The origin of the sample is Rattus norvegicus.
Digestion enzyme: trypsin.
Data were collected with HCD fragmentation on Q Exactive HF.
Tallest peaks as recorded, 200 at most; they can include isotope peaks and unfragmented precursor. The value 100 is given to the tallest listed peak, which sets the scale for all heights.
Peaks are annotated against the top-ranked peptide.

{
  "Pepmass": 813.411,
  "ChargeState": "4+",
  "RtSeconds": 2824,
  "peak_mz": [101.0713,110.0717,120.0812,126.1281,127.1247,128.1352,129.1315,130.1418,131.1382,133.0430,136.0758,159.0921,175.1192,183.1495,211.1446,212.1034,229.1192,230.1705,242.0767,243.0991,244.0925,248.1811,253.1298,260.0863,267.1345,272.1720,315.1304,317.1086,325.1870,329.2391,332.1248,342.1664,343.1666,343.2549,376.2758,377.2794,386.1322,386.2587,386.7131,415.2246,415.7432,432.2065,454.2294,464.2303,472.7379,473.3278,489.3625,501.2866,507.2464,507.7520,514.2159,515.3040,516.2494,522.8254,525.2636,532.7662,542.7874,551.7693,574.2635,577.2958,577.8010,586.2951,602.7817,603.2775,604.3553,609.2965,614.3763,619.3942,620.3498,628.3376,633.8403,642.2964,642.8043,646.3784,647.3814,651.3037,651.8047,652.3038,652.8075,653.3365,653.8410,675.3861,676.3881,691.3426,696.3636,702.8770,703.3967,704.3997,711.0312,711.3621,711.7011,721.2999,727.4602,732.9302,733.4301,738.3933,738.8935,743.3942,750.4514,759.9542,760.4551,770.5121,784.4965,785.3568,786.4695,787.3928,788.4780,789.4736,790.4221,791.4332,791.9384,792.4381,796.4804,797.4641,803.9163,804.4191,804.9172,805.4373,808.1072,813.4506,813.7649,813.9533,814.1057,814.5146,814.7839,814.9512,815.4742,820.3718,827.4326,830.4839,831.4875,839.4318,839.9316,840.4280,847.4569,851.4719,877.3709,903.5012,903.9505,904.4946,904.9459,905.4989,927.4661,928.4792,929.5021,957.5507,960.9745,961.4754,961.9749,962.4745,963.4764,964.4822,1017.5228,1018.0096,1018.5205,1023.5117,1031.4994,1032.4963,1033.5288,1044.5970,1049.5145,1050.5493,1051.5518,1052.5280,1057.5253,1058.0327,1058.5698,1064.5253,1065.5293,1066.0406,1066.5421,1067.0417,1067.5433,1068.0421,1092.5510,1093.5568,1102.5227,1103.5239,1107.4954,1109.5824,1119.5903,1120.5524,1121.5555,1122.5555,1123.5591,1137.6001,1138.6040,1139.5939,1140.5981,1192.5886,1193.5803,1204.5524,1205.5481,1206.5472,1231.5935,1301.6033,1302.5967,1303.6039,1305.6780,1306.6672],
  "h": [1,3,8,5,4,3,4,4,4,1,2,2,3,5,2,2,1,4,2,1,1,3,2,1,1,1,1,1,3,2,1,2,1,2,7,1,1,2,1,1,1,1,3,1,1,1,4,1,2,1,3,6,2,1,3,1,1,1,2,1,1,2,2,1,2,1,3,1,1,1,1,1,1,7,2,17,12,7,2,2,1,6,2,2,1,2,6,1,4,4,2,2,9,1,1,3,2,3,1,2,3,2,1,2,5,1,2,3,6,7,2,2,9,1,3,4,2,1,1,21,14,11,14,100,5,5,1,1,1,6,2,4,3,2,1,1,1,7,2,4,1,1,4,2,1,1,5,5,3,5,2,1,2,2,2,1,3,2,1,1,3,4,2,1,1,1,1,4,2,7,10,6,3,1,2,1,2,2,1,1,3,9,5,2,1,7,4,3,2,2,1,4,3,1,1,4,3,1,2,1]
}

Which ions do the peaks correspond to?
175.1192: y1 +R, 675.3861: y7, 927.4661: y9 +HD, 464.2303: y9^2, 1064.5253: y10 +H, 532.7662: y10^2, 1192.5886: y11 +Q, 1305.6780: y12 +L, 653.3365: y12^2, 702.8770: y13^2 +V, 738.3933: y14^2 +A, 803.9163: y15^2 +M, 839.4318: y16^2 +A, 903.9505: y17^2 +E, 960.9745: y18^2 +N, 1017.5228: y19^2 +L, 1066.0406: y20^2 +P, 711.0312: y20^3, 329.2391: b1 +(+229.16)-V, 386.2587: b2 +G, 646.3784: b4 +PY, 703.3967: b5 +G, 790.4221: b6 +S, 847.4569: b7 +G, 1049.5145: b9 +DS, 1120.5524: b10 +A, 1057.5253: y20-NH3^2, 1092.5510: y21-H2O^2, 1031.4994: b9-H2O, 242.0767: internal-SGD-H2O, 260.0863: internal-SGD, 315.1304: internal-NEA, 317.1086: internal-GSGD, 325.1870: internal-PLN, 454.2294: internal-PLNE, 101.0713: Imm-Q, 110.0717: Imm-H, 136.0758: Imm-Y, 230.1705: tag ion, 126.1281: reporter, 127.1247: reporter, 128.1352: reporter, 129.1315: reporter, 130.1418: reporter, 131.1382: reporter, 647.3814: b4 13C, 653.8410: y12^2 13C, 676.3881: y7 13C, 704.3997: b5 13C, 711.3621: y20^3 13C, 711.7011: y20^3 13C2, 738.8935: y14^2 13C, 804.4191: y15^2 13C, 804.9172: y15^2 13C2, 839.9316: y16^2 13C, 840.4280: y16^2 13C2, 961.4754: y18^2 13C, 961.9749: y18^2 13C2, 962.4745: y18^2 13C3, 1032.4963: b9-H2O 13C, 1058.0327: y20-NH3^2 13C, 1065.5293: y10 13C, 1066.5421: y20^2 13C, 1067.0417: y20^2 13C2, 1067.5433: y20^2 13C3, 1121.5555: b10 13C, 1122.5555: b10 13C2, 1123.5591: b10 13C3

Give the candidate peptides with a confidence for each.
(+229.16)-VGPYGSGDSAPLNEAMAVLQHHDAVTGTAR
Estimated confidence: 0.99

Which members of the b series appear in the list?
b1, b2, b4, b5, b6, b7, b9 and b10.

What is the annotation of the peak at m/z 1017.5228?
Peak m/z 1017.5228 -> y19^2: the last 19 residues (LNEAMAVLQHHDAVTGTAR), charge 2+.

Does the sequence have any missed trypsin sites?
No missed sites.

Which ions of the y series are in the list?
y1, y7, y9, y10, y11, y12, y13, y14, y15, y16, y17, y18, y19 and y20.